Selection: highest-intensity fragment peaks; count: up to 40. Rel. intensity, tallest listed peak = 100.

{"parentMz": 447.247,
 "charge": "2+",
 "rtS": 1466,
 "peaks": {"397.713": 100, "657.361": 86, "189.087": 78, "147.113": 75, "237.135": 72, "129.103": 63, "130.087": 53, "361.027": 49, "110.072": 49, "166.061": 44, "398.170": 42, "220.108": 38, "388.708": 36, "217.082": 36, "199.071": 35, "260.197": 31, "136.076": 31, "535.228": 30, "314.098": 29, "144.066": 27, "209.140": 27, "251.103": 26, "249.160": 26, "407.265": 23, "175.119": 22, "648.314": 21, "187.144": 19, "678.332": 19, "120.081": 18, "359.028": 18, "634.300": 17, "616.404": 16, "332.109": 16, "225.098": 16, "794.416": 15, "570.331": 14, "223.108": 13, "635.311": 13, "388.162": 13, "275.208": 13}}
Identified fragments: imm. H = 110.07 | imm. F = 120.08 | y1-H2O = 129.10 | y1-NH3 = 130.09 | imm. Y = 136.08 | y1 = 147.11 | a2 = 209.14 | internal SY-CO = 223.11 | internal HS = 225.10 | b2 = 237.14 | internal SY = 251.10 | y2 = 260.20 | internal HSY = 388.16 | y6-H2O++ = 388.71 | y6++ = 397.71 | internal SYF = 398.17 | y3 = 407.27 | internal HSYF = 535.23 | y4 = 570.33 | b5 = 634.30 | y5 = 657.36 | y6 = 794.42
Call: VHSYFLK 99%
Modified residues: none
Chemical formula: C44H64N10O10
Monoisotopic mass: 892.4807 Da
Backbone bonds with an ion: 6 of 6
Source protein: Pyridoxal 5'-phosphate synthase subunit PdxT (pdxT, Q2RMI9)
Organism: Moorella thermoacetica
Neutral mass: 892.479 Da
Order not fixed by the main ion series: none

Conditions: The sample material stems from Moorella thermoacetica ATCC 39073. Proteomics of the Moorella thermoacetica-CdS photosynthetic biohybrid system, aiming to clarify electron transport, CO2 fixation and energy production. Recorded for this sample: strain: ATCC 39073. The protein sample was treated with trypsin for digestion. How were the spectra acquired? On Orbitrap Fusion Lumos, using HCD.